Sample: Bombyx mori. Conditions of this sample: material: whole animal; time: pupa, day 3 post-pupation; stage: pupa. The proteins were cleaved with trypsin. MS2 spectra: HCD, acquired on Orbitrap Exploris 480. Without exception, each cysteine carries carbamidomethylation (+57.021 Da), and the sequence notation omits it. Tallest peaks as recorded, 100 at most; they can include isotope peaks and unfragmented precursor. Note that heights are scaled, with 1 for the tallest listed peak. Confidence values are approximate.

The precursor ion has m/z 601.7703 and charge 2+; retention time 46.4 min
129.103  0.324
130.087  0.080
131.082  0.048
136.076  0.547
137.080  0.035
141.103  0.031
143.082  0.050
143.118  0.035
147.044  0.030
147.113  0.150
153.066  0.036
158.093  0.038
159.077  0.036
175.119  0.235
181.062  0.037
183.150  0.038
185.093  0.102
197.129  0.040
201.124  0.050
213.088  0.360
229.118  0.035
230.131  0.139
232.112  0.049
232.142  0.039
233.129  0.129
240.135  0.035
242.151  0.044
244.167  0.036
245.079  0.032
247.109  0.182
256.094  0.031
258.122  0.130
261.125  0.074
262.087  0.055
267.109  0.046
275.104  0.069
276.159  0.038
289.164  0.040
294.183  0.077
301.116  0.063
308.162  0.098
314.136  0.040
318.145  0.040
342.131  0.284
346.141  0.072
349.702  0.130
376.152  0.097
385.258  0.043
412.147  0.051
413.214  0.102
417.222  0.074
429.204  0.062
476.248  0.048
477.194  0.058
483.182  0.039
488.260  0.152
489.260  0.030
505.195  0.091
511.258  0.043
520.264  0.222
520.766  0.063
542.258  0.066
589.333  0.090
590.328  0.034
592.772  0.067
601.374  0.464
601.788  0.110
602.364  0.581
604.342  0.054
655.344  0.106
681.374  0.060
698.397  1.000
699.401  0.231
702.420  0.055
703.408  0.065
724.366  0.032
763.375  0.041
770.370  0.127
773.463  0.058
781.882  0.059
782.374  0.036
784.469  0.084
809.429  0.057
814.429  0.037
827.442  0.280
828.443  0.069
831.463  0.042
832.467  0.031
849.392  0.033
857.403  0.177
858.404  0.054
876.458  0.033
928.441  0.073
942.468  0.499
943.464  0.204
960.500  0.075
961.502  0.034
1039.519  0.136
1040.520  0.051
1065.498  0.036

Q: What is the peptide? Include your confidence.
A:
1) [-17.0265]-QYASDLEHEK (0.99)

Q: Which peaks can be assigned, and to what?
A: 129.103 is y1-18; 130.087 is y1-17; 136.076 is Y immonium; 137.080 is Y immonium M+1; 147.113 is y1; 247.109 is a2; 275.104 is b2; 276.159 is y2; 318.145 is a3; 346.141 is b3; 413.214 is y3; 429.204 is y7^2; 542.258 is y4; 592.772 is p-18^2; 655.344 is y5; 770.370 is y6; 857.403 is y7; 858.404 is y7 M+1; 928.441 is y8

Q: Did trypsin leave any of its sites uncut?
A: Count: 0.

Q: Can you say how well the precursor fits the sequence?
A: Computed m/z 601.7698, giving +0.8 ppm error.

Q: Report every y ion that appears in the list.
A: y1, y2, y3, y4, y5, y6, y7 and y8.

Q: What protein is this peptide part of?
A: Counting factor associated protein D (A0A8R2HQW9), residues 274 to 283; number of other genes with the same peptide: 1.